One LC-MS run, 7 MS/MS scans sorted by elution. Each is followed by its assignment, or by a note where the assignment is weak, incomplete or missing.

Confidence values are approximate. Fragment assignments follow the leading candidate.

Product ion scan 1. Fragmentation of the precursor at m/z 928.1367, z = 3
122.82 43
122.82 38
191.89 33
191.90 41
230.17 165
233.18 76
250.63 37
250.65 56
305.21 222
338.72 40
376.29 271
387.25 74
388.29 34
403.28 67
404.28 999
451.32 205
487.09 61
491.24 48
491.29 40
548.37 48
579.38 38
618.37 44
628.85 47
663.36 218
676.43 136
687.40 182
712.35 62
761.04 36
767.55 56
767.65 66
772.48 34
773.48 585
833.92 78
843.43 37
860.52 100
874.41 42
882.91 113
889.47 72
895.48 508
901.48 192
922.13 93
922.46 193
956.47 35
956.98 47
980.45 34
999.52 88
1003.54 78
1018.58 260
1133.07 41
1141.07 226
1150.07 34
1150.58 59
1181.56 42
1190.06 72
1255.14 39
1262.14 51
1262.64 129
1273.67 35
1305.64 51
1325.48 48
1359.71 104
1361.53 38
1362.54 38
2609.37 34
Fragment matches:
ion	m/z
y(1) +K(tmtpro)	451.32
y(2) +Q	579.38
y(3) +P	676.43
y(3)^2	338.72
y(4) +P	773.48
y(4)^2	387.25
y(5) +S	860.52
y(7) +GT	1018.58
y(10) +PEN(deam)	1359.71
y(19)^2	1190.06
b(1) +(tmtpro)-V	404.28
b(4) +PAD	687.40
b(7) +TQS	1003.54
b(9)^2 +PR	628.85
b(10)^2 +S(ph)	712.35
b(13)^2 +PEN(deam)	882.91
y(16)-H3PO4^2	999.52
y(19)-H3PO4^2	1141.07
b(10)-H3PO4^2	663.36
b(13)-H3PO4^2	833.92
b(16)-H3PO4^2	956.47
a(1)	376.29
prec-H3PO4^3	895.48
prec-H2O^3	922.13
prec-NH3^3	922.46
tag ion	305.21
b(16)-H3PO4^2 iso1	956.98
Putative IDs:
  (tmtpro)-VPADTQSPRS(ph)PEN(deam)GTSPPQK(tmtpro): high
Monoisotopic mass: 2781.3831 Da | Taxon: Mus musculus

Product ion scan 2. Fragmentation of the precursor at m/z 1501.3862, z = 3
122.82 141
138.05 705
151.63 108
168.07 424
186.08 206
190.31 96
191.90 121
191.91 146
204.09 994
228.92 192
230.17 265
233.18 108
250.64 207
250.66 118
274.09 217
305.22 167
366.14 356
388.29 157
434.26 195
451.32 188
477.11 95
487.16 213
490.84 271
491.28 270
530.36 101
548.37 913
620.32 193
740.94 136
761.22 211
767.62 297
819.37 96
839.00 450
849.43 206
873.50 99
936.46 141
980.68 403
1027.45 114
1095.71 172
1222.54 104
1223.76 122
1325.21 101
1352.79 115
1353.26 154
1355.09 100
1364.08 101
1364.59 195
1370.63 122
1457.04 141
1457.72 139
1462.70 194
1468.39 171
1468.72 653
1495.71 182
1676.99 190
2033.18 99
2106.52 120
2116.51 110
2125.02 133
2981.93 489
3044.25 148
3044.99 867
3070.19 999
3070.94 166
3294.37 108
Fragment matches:
ion	m/z
y(1) +K(tmtpro)	451.32
y(2) +P	548.37
y(3) +K(tmtpro)	980.68
y(3)^2	490.84
y(4) +D	1095.71
y(5) +Q	1223.76
y(7)^2 +QE	740.94
y(9) +PV	1676.99
y(9)^2	839.00
b(1) +(tmtpro)-E	434.26
b(2) +G	491.28
b(3) +E	620.32
b(5) +TQ	849.43
b(6) +S	936.46
b(10)	1370.63
b(16)^2	1027.45
y(2)-H2O	530.36
y(10)-H3PO4^2	873.50
b(22)-H3PO4^2	1364.08
prec-H3PO4^3	1468.39
tag ion	305.22
b(22)-H3PO4^2 iso1	1364.59
prec-H3PO4^3 iso1	1468.72
Putative IDs:
  (tmtpro)-EGETQSGTFEHESQSDFQNSQS(ph)PVQEQDK(tmtpro)PK(tmtpro) selected as M+1: low
  (tmtpro)-EGETQSGTFEHESQSDFQN(deam)SQS(ph)PVQEQDK(tmtpro)PK(tmtpro): very low
  (tmtpro)-EGETQSGTFEHESQSDFQ(deam)NSQS(ph)PVQEQDK(tmtpro)PK(tmtpro): very low
Taxon: Mus musculus

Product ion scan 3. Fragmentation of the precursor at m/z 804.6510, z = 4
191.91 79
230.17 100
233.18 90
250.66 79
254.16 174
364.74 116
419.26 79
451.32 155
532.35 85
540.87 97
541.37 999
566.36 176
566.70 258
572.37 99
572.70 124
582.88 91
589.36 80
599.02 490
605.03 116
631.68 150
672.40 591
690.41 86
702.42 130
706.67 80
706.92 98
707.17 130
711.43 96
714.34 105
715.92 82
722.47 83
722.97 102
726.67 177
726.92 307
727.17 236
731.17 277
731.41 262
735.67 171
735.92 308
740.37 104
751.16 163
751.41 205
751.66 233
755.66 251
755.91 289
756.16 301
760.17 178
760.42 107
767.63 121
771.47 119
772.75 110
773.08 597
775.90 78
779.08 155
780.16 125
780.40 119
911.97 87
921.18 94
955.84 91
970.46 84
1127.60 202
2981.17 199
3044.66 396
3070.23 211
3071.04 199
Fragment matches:
ion	m/z
y(1) +K(tmtpro)	451.32
y(4)^2 +PTK(tmtpro)	541.37
y(10)^3	605.03
b(1) +(tmtpro)-N	419.26
b(2) +L	532.35
b(3) +G	589.36
b(4) +T	690.41
y(5)-H3PO4^2	582.88
b(4)-H2O	672.40
prec-H3PO4^4	780.16
Putative IDs:
  (tmtpro)-NLGTPTS(ph)S(ph)T(ph)PRPSIT(ph)PTK(tmtpro)K(tmtpro): very low
  (tmtpro)-NLGTPTS(ph)ST(ph)PRPS(ph)IT(ph)PTK(tmtpro)K(tmtpro): very low
  (tmtpro)-NLGTPTSS(ph)T(ph)PRPS(ph)IT(ph)PTK(tmtpro)K(tmtpro): very low
  (tmtpro)-NLGTPT(ph)SST(ph)PRPS(ph)IT(ph)PTK(tmtpro)K(tmtpro): very low

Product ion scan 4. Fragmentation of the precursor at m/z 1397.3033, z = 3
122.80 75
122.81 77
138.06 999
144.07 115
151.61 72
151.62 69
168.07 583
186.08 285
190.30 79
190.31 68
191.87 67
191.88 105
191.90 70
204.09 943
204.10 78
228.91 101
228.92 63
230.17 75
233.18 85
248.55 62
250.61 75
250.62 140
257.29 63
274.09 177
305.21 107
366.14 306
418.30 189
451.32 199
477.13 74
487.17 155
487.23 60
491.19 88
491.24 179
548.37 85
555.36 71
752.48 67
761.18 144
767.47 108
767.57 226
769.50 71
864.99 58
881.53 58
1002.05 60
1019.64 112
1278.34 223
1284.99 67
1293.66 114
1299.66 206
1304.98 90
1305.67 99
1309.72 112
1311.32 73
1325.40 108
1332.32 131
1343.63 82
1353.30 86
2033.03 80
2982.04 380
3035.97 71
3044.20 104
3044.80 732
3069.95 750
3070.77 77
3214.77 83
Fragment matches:
ion	m/z
y(1) +K(tmtpro)	451.32
y(4) +STL	752.48
y(5) +E	881.53
y(9)	1309.72
b(1) +(tmtpro)-I	418.30
b(2) +H	555.36
b(4) +TL	769.50
b(6) +LH	1019.64
tag ion	305.21
Putative IDs:
  (tmtpro)-IHTLLHS(ph)M(ox)PS(ph)AQRGS(ph)TTEEEDGLEEESTLK(tmtpro): very low
  (tmtpro)-IHTLLHS(ph)M(ox)PS(ph)AQRGST(ph)TEEEDGLEEESTLK(tmtpro): very low
  (tmtpro)-IHTLLHS(ph)M(ox)PS(ph)AQRGSTT(ph)EEEDGLEEESTLK(tmtpro): very low
  (tmtpro)-IHTLLHS(ph)M(ox)PSAQRGS(ph)T(ph)TEEEDGLEEESTLK(tmtpro): very low

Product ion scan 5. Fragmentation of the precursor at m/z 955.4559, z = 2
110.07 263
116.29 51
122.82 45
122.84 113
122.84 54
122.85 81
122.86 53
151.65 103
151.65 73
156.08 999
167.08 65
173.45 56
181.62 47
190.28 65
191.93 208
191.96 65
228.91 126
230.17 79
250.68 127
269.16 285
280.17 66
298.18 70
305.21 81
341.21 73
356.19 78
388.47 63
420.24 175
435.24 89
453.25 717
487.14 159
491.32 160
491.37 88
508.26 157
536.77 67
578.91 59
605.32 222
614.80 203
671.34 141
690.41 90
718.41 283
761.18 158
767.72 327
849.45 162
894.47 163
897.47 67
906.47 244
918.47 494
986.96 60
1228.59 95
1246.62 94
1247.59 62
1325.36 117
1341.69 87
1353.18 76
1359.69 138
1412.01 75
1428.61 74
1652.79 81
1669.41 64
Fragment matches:
ion	m/z
y(1) +H	156.08
y(2) +L	269.16
y(3) +S	356.19
y(4) +P	453.25
y(9)	894.47
b(1) +(tmtpro)-D	420.24
b(3) +AN	605.32
b(4) +I	718.41
b(5) +M	849.45
y(4)-H2O	435.24
b(6)-H3PO4	918.47
b(10)-H3PO4	1246.62
b(11)-H3PO4	1359.69
a(4)	690.41
prec-H3PO4^2	906.47
internal-SLP-H2O	280.17
internal-SLP	298.18
imm(H)	110.07
tag ion	305.21
Putative IDs:
  (tmtpro)-DANIMS(ph)PGSSLPSLH: very high
Monoisotopic mass: 1908.8977 Da | Taxon: Mus musculus

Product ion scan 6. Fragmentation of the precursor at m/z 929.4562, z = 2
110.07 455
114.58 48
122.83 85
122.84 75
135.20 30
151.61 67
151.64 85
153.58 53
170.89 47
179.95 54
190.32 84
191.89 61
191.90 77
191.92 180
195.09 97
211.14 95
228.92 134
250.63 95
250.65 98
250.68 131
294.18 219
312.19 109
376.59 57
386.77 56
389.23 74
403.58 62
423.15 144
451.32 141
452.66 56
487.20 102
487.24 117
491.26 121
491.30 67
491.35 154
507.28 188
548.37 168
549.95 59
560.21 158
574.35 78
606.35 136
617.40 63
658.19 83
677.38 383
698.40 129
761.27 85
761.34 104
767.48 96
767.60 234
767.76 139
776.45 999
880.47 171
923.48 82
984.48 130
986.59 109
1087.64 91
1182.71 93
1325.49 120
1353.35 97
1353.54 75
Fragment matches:
ion	m/z
y(5)	658.19
b(2) +(tmtpro)-SD	507.28
b(3) +V	606.35
b(4) +A	677.38
b(5) +V	776.45
b(7) +PL	986.59
b(8) +T	1087.64
y(4)-H3PO4	423.15
y(5)-H3PO4	560.21
y(9)-H3PO4	984.48
b(9)-H2O	1182.71
prec-H3PO4^2	880.47
internal-HG	195.09
internal-PL	211.14
internal-PLT-H2O	294.18
internal-PLT	312.19
imm(H)	110.07
Putative IDs:
  (tmtpro)-SDVAVPLTLHGYS(ph)D: very high
Monoisotopic mass: 1856.8882 Da | Taxon: Mus musculus

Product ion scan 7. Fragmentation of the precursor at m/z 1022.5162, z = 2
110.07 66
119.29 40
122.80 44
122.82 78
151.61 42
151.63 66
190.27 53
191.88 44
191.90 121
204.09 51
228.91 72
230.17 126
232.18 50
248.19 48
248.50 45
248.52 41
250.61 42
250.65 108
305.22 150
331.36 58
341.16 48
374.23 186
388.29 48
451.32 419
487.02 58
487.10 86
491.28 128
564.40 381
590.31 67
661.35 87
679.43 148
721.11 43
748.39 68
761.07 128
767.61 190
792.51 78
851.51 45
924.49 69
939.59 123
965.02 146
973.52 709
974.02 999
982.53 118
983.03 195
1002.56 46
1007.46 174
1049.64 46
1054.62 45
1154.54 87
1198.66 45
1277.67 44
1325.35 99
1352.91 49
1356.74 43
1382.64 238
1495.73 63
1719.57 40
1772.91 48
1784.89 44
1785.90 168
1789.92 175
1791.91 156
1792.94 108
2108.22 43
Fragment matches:
ion	m/z
y(1) +K(tmtpro)	451.32
y(2) +L	564.40
y(3) +D	679.43
y(4) +L	792.51
y(5) +F	939.59
y(6) +D	1054.62
y(8) +SG	1198.66
y(10) +AS	1356.74
b(3)-H3PO4	590.31
b(4)-H3PO4	661.35
b(5)-H3PO4	748.39
b(8)-H3PO4	1007.46
b(9)-H3PO4	1154.54
b(11)-H3PO4	1382.64
b(12)-H3PO4	1495.73
prec-H3PO4^2	973.52
tag ion	305.22
prec-H3PO4^2 iso1	974.02
Putative IDs:
  (tmtpro)-S(ph)SEASSGDFLDLK(tmtpro): high
Monoisotopic mass: 2043.0059 Da | Taxon: Mus musculus

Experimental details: Species of origin: Mus musculus. The digest was prepared with trypsin. Instrument: Orbitrap Fusion, HCD.